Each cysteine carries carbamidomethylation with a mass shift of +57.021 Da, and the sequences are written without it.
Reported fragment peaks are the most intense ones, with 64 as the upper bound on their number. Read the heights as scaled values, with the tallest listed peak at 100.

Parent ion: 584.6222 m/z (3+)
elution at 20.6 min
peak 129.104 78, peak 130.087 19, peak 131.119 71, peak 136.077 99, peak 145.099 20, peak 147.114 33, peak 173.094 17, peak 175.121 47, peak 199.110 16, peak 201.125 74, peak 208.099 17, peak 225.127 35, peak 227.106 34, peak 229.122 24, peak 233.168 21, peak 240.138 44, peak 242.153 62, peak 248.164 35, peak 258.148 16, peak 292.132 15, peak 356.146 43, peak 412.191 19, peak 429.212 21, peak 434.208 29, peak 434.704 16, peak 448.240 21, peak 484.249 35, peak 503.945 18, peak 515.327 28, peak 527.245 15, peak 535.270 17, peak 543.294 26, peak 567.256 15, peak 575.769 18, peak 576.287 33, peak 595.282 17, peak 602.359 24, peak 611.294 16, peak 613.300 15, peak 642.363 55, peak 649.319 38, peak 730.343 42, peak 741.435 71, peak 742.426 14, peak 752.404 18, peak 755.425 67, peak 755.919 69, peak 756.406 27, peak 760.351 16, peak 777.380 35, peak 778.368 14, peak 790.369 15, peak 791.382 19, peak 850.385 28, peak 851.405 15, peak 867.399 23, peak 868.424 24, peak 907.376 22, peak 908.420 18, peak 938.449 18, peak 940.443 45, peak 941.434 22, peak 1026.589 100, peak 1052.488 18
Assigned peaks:
175.121,y1 +R
448.240,y3 +CL
576.287,y4 +Q
791.382,y6 +SQ
938.449,y7 +F
1052.488,y8 +N
595.282,y9 2+ +H
790.369,y12 2+ +YIN
173.094,b2 +AT
145.099,a2
136.077,immonium Y
Best candidate: ATYINHNFSQQCLR
Estimated confidence: 95%
Theoretical neutral mass: 1750.8209 Da; Precursor mass error: +13.6 ppm; Intensity explained: 16%; Cleavages seen: 8 of 13; Protein match: Eukaryotic translation initiation factor 3 subunit D (EIF3D, O15371); Protein positions: 316-329; Protein's organism: Homo sapiens; Measured neutral mass: 1750.845 Da; Specificity: one end was not made by the enzyme; Residues the ladder does not order: A1-T2, Y3-N5, S9-Q10, C12-L13

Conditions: The sample was taken from Homo sapiens. Proteins were subjected to digestion with trypsin. Recorded with HCD fragmentation (instrument: Q Exactive).